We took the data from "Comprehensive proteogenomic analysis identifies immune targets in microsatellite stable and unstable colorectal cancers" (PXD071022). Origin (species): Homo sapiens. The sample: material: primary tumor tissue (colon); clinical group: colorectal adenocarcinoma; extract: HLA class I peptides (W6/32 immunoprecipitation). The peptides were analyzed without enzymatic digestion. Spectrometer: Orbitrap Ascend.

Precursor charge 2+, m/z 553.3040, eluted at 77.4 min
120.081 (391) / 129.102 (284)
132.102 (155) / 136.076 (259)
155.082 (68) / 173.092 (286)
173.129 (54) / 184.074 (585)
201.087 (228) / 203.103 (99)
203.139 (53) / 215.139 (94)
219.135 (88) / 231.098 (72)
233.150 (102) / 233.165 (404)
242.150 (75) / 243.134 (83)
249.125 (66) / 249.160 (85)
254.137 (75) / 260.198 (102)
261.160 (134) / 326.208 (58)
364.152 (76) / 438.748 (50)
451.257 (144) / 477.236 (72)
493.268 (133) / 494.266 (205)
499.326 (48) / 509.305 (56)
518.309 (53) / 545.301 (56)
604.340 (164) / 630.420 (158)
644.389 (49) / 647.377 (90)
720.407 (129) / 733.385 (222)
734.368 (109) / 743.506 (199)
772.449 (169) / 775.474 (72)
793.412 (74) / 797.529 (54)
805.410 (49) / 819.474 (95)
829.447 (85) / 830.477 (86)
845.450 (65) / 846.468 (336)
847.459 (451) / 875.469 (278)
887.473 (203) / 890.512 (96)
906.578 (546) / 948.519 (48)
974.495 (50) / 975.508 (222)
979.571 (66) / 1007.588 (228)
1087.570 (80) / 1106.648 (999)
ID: FLRNLQDSI 0.99
Modifications: none
Chemical formula: C49H80N14O15
Calculated monoisotopic mass: 1104.5928 Da
Cleavages seen: 5 of 8
Protein: Microtubule-actin cross-linking factor 1, isoforms 1/2/3/4/5 (MACF1, Q9UPN3)
Location: 801-809
Order not fixed by the main ion series: F1-L2, R3-L5
Annotation:
233.165,a2
120.081,Imm-F
887.473,b7
772.449,b6
132.102,y1
261.160,b2
219.135,y2
845.450,y7
644.389,b5
Probable co-eluting peptide: AEYLEKLKL, 2+, precursor 553.83. Ions: b2 201.087, y2 260.198, b3 364.152, b4 477.236, y5 630.420, b6 734.368, y6 743.506, b7 847.459